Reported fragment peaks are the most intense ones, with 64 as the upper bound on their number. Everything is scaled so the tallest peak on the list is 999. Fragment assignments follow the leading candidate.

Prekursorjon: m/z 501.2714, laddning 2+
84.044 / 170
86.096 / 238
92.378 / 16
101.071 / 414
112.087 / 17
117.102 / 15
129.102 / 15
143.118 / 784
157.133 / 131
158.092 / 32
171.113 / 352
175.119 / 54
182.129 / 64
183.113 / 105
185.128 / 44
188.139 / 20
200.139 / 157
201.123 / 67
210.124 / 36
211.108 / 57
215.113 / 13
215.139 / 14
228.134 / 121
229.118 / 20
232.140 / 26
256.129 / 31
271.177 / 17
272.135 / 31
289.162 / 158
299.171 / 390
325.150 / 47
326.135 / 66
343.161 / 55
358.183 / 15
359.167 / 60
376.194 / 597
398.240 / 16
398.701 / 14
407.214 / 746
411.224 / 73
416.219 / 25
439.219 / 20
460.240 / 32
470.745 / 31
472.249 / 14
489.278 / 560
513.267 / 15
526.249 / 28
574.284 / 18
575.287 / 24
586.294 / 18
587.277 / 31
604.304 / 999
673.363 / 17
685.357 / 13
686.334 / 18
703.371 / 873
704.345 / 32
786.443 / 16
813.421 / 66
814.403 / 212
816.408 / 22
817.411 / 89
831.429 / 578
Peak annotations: y(1) at 175.119, y(2) at 232.140, y(3) at 289.162, y(4) at 376.194, y(5) at 489.278, y(6) at 604.304, y(7) at 703.371, y(8) at 831.429, y(8)++ at 416.219, b(2) at 171.113, b(3) at 299.171, b(4) at 398.240, b(5) at 513.267, y(1)-NH3 at 158.092, y(2)-NH3 at 215.113, y(3)-NH3 at 272.135, y(4)-H2O at 358.183, y(4)-NH3 at 359.167, y(5)-NH3 at 472.249, y(6)-H2O at 586.294, y(6)-NH3 at 587.277, y(7)-H2O at 685.357, y(8)-H2O at 813.421, y(8)-NH3 at 814.403, y(8)-H2O++ at 407.214, a(2) at 143.118, a(3) at 271.177, internal-IS-H2O at 183.113, internal-VQ-CO at 200.139, internal-IS at 201.123, internal-VQ at 228.134, internal-DI at 229.118, internal-QVD at 343.161, imm. Q-NH3 at 84.044, imm. L/I at 86.096, imm. Q at 101.071, imm. R-NH3 at 112.087
Potential peptides:
#1 AVQVDISGGR: confident, 99%
Modifications: none
Monoisotopic mass: 1000.5302 Da
Precursor mass error: -1.9 ppm
Backbone bonds with an ion: 8 of 9
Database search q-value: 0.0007
From protein: Small ribosomal subunit protein eS7z (RPS7A, Q9C514)
Position in protein: 49-58
Protein's organism: Arabidopsis thaliana
Neutral mass: 1000.528 Da
Order taken from the database: A1-V2

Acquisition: Derived from Arabidopsis thaliana. Sample conditions: genotype: DCS1 overexpression (YFP tag); treatment: immunoprecipitation bait DCS1 (YFP tag). For digestion, trypsin was used. How were the spectra acquired? On Orbitrap Fusion, using HCD.